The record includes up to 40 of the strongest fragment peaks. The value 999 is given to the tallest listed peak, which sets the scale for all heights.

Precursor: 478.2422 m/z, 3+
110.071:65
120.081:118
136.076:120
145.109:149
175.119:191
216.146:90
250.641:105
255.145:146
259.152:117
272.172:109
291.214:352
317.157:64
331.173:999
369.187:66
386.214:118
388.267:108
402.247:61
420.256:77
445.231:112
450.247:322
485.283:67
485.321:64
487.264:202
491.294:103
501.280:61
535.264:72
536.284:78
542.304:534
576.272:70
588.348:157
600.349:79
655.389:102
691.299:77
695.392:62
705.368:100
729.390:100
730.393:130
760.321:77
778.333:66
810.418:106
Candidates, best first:
1. [iTRAQ4plex]-NWMN[Deamidated]SLGVNPR (0.99)
Formula: C59[13C]3H97N18[15N]O18S | Share of listed intensity explained: 35% | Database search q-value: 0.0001 | Source protein: Plastin-2 (Lcp1, Q61233) | Position in protein: 402-412 | Taxon: Mus musculus | Order not fixed by the main ion series: none
Annotated peaks:
145.109,whole tag
175.119,y1
255.145,y2-NH3
259.152,b1
272.172,y2
369.187,y3-NH3
386.214,y3
445.231,b2
485.283,y4
542.304,y5
576.272,b3
655.389,y6
691.299,b4
760.321,b5-H2O
778.333,b5

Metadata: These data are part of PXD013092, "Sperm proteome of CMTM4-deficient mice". organism=Mus musculus. Sample conditions: material: sperm; itraq mix: Cmtm4 knockout and wild type. Protease used: trypsin. Data were collected on Q Exactive.